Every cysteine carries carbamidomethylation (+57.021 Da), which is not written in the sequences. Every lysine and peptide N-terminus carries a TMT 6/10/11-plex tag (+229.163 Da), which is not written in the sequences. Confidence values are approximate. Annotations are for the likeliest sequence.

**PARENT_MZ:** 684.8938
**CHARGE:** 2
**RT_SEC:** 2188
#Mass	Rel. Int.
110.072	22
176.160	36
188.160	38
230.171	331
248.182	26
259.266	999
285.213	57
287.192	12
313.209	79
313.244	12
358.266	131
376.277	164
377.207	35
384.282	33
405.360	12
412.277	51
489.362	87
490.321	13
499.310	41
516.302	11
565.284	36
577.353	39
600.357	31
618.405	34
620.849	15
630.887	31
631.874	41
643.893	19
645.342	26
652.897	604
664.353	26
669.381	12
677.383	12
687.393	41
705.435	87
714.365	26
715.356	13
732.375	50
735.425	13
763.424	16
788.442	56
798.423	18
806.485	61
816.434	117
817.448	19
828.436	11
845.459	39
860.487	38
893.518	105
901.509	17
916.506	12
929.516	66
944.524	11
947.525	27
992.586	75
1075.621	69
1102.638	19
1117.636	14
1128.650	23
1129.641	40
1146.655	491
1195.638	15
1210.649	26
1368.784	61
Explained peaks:
652.90	p-CH4SO++
230.17	cleaved tag
376.28	y_1
358.27	y_1-H2O
816.43	b_6-CH4SO
893.52	y_6
705.44	y_4
489.36	y_2
992.59	y_7
929.52	b_7-CH4SO
1368.78	p
806.49	y_5
412.28	b_2-CH4SO
499.31	b_3-CH4SO
687.39	b_5-CH4SO
377.21	b_1
618.41	y_3
600.36	b_4-CH4SO
664.35	b_4
Hits:
#1 M[Oxidation]VSTSEIK - strong, 90%
Molecular formula: C53[13C]8H107N11[15N]2O19S
Monoisotopic mass: 1367.7736 Da
Error: -0.4 ppm
Share of listed intensity explained: 45%
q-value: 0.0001
Residues the ladder does not order: none

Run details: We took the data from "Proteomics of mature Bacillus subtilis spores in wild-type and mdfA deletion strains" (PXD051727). This one is from Bacillus subtilis PY79. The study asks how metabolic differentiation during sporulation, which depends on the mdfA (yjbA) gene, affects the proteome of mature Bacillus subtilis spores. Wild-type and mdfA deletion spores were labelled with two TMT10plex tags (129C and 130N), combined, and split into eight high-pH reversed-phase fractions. Recorded for this sample: strain: PY79; material: mature spores; extract: high pH reversed-phase peptide fraction; fraction: 3. For digestion, trypsin was used. The instrument in this experiment was Orbitrap Fusion.